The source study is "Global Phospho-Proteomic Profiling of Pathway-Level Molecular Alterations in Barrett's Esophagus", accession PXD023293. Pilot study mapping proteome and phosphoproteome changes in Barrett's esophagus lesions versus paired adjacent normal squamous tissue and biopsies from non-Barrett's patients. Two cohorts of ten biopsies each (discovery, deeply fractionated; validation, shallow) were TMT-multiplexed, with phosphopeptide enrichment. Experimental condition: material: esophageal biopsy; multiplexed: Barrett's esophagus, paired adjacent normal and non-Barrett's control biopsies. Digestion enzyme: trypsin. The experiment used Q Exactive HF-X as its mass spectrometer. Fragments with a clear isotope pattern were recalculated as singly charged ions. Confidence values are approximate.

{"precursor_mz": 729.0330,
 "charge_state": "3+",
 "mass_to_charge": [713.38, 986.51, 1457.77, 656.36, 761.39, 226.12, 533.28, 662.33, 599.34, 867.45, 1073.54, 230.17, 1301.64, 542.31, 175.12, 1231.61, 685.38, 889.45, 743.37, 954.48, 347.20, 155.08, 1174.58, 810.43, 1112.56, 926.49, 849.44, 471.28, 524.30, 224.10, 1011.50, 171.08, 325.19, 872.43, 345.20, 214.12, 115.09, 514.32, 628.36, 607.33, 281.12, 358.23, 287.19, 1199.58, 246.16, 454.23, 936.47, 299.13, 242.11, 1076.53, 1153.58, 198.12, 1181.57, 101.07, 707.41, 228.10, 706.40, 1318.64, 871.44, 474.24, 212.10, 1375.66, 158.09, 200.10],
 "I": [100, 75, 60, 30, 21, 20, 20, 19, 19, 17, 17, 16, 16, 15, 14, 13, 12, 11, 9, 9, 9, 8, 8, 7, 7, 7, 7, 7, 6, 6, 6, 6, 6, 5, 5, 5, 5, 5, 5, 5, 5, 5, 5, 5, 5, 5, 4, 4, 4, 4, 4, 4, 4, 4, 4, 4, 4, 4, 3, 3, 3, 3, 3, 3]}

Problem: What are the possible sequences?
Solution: [TMT6plex]-GPSAGGGPGSGTSPQVEWTAR (high, 99%)

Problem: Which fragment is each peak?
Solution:
101.07: Imm-Q
155.08: internal GP
158.09: y1-NH3
175.12: y1
198.12: internal PQ-CO
212.10: internal GGP
224.10: internal PGS-H2O
226.12: internal PQ
230.17: whole tag
242.11: internal PGS
246.16: y2
287.19: b1
299.13: internal GPGS
325.19: internal PQV
347.20: y3
454.23: internal PQVE
471.28: b3
514.32: a4
524.30: b4-H2O
533.28: y4
542.31: b4
599.34: b5
628.36: a6
656.36: b6
662.33: y5
685.38: a7
713.38: b7
761.39: y6
810.43: b8
849.44: b9-H2O
867.45: b9
871.44: y7-H2O
872.43: y7-NH3
889.45: y7
926.49: a10
936.47: b10-H2O
954.48: b10
986.51: y8
1011.50: b11
1073.54: y9
1112.56: b12
1174.58: y10
1181.57: b13-H2O
1199.58: b13
1231.61: y11
1318.64: y12
1375.66: y13

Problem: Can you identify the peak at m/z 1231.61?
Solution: The peak at m/z 1231.61 is the ion y11, which here means the last 11 residues (GTSPQVEWTAR), charge 1+.

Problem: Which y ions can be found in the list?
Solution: y1, y2, y3, y4, y5, y6, y7, y8, y9, y10, y11, y12 and y13.

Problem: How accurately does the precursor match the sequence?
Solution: Computed m/z 729.0327, giving +0.4 ppm error.

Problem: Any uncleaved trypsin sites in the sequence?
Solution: No, none.